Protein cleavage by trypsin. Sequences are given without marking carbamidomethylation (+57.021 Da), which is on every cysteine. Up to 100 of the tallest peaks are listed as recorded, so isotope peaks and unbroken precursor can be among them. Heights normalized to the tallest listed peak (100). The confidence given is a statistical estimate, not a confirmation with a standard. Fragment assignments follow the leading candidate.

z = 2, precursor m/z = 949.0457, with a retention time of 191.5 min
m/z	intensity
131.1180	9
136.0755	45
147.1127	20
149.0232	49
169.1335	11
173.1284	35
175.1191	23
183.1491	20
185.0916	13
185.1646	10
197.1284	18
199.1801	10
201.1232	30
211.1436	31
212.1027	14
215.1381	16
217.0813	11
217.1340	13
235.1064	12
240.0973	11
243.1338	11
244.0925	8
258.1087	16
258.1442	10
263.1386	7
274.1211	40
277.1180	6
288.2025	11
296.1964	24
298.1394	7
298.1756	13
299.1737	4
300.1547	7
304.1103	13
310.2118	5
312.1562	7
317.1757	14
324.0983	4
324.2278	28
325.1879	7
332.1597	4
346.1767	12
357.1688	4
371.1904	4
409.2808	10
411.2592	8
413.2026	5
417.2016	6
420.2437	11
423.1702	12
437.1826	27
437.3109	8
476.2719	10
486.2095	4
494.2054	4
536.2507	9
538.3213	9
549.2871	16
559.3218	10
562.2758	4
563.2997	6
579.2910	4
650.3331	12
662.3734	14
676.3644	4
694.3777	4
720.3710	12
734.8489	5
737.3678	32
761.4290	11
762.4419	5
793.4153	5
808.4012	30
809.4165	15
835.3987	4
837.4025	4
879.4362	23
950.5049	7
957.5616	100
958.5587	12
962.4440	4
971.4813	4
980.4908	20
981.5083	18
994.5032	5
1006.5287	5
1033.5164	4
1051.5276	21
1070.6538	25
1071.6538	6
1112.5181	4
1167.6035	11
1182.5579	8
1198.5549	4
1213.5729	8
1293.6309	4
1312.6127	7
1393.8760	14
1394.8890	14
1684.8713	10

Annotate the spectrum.
147.1127 y1 | 173.1284 a2 | 201.1232 b2 | 296.1964 int PVV | 298.1756 int SPL | 310.2118 int LPV | 324.2278 int PLL | 409.2808 int LPVV | 411.2592 int SPLL | 413.2026 int DSPL | 417.2016 b4 | 420.2437 y4 | 437.3109 int PLLL | 538.3213 int PVVIE | 549.2871 y5 | 662.3734 y6 | 761.4290 y7 | 957.5616 y9 | 958.5587 y9 isotope | 1070.6538 y10 | 1071.6538 y10 isotope | 1393.8760 y13 | 1394.8890 y13 isotope

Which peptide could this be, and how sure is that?
1. SLTDSPLLLPVVIESSVK (firm, 99%)

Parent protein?
Dolichyl-diphosphooligosaccharide--protein glycosyltransferase subunit 2 (G4LWX4), residues 268 to 285.

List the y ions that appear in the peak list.
y1, y4, y5, y6, y7, y9, y10 and y13.

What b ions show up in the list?
b2 and b4.

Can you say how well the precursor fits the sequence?
The m/z calculates to 949.0482, so the error is -2.7 ppm.